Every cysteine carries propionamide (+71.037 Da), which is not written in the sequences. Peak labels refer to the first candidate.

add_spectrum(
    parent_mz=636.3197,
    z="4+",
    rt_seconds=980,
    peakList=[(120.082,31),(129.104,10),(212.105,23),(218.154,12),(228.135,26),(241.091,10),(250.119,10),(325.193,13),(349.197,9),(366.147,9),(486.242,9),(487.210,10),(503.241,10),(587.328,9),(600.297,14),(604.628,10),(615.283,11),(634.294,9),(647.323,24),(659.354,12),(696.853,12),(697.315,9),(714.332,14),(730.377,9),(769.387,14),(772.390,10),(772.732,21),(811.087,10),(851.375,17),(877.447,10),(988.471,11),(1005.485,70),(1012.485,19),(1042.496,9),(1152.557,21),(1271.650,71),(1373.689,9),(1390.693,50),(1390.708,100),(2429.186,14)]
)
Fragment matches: 218.154 = y2+ +AK, 349.197 = y3+ +M, 486.242 = y4+ +H, 600.297 = y5+ +N, 714.332 = y6+ +N, 647.323 = y11++, 1390.708 = y12+ +P, 769.387 = y13++ +F, 1012.485 = y17++, 772.390 = y19+++ +YK, 2429.186 = y20+ +N, 228.135 = b2+ +LN, 1005.485 = b8+, 503.241 = b8++, 1152.557 = b9+ +F, 129.104 = y1-H2O+, 697.315 = y6-NH3+, 1373.689 = y12-NH3+, 730.377 = b6-NH3+, 988.471 = b8-NH3+, 120.082 = Imm-F, 772.732 = y19+++ M+1
Rank 1: LNYKVEEEFPNLSKHNNHMAK - near certain, 99%
Modifications: none
Mass error: +2.5 ppm
Matched intensity: 60%
Bond coverage: 11 of 20
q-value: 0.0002
Protein's organism: Dicentrarchus labrax

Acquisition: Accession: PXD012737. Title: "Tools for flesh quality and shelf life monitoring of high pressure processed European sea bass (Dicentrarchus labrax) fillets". Taxon: Dicentrarchus labrax. Recorded for this sample: run type: pooled QC. Cleaved with trypsin. Instrument | TripleTOF 5600.